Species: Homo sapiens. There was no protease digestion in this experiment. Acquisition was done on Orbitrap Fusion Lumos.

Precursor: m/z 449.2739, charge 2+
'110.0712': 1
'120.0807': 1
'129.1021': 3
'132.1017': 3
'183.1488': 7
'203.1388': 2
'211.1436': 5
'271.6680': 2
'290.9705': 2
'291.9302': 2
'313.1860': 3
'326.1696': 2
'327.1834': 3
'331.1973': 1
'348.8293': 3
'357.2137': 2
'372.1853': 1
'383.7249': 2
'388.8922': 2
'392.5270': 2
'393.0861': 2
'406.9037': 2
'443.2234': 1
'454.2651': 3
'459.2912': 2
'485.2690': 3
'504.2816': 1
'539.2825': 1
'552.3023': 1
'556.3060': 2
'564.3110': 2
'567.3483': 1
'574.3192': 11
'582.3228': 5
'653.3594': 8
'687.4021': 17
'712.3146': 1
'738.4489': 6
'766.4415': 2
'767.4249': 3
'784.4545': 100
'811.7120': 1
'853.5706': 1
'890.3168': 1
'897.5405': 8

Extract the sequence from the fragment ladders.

Precursor record: m/z 449.2739 | charge 2+ | neutral mass 896.533 Da.

y series, read from the C-terminus, beginning at water plus a proton (19.018):
y1 132.1017: +113.0839 = L/I
y2 203.1388: +71.0371 = A
y3 331.1973: +128.0585 = Q
y4 459.2912: +128.0939 = K
y5 574.3192: +115.0280 = D
y6 687.4021: +113.0829 = L/I
y7 784.4545: +97.0524 = P
Between the last y ion and the whole peptide (MH+): 113.09 = L/I

b ions read from the N-terminal end; the starting point is a proton (1.007):
b2 211.1436: +210.1363 = tentatively L/I + P, order unknown
b ion 567.3483: +356.2047 = a gap (residues unknown)
b ion 766.4415: +199.0932 = tentatively A + Q, order unknown
MH+ - H2O - last b ion: 113.09 = L/I

Sequence matched: LPLDKQAL (theoretical mass 896.533 Da). Telling L from I takes more than these masses.

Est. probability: 99%
Peak assignments:
- 132.1017: y_1
- 183.1488: a_2
- 203.1388: y_2
- 211.1436: b_2
- 313.1860: y_3-H2O
- 326.1696: int(PLD)
- 331.1973: y_3
- 357.2137: int(LDK)
- 372.1853: int(DKQ)
- 383.7249: b_7 2+
- 443.2234: int(DKQA)
- 454.2651: int(PLDK)
- 459.2912: y_4
- 485.2690: int(LDKQ)
- 556.3060: y_5-H2O
- 567.3483: b_5
- 574.3192: y_5
- 582.3228: int(PLDKQ)
- 653.3594: int(PLDKQA)
- 687.4021: y_6
- 738.4489: a_7
- 766.4415: b_7
- 767.4249: y_7-NH3
- 784.4545: y_7
- 897.5405: precursor